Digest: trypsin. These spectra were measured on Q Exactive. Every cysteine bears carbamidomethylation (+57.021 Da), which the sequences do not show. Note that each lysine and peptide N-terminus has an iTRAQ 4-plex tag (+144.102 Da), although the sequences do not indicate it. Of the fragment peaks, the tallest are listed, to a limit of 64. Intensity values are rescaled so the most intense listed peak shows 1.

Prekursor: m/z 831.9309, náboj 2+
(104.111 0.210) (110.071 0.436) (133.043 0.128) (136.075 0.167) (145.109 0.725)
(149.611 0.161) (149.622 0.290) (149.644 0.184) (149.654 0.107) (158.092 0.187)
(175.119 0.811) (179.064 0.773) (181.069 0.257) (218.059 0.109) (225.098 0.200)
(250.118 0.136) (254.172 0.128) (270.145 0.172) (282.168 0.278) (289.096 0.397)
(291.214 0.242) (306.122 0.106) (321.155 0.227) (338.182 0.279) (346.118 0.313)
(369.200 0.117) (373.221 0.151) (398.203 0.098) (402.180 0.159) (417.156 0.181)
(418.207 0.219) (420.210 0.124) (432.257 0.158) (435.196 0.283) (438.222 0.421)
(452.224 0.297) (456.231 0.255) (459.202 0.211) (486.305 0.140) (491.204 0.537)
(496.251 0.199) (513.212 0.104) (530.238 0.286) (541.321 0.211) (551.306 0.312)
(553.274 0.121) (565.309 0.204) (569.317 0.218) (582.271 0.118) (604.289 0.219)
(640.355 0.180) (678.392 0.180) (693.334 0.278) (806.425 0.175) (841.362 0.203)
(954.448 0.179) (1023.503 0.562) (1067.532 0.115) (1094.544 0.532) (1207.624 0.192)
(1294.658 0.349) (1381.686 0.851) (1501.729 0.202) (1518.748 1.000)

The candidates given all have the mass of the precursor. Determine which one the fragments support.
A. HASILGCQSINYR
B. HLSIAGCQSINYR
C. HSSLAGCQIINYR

C fits best.

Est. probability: 99%
Annotated peaks: 175.119 (y1); 338.182 (y2); 452.224 (y3); 565.309 (y4); 678.392 (y5); 1023.503 (y8); 1094.544 (y9); 1207.624 (y10); 1294.658 (y11); 1381.686 (y12); 282.168 (b1); 369.200 (b2); 456.231 (b3); 569.317 (b4); 640.355 (b5); 158.092 (y1-NH3); 321.155 (y2-NH3); 435.196 (y3-NH3); 438.222 (b3-H2O); 551.306 (b4-H2O); 254.172 (a1); 541.321 (a4); 218.059 (internal GC); 289.096 (internal CQ); 346.118 (internal GCQ); 402.180 (internal CQI); 417.156 (internal AGCQ); 459.202 (internal GCQI); 110.071 (H immonium); 133.043 (C(cam) immonium); 136.075 (Y immonium); 145.109 (tag ion)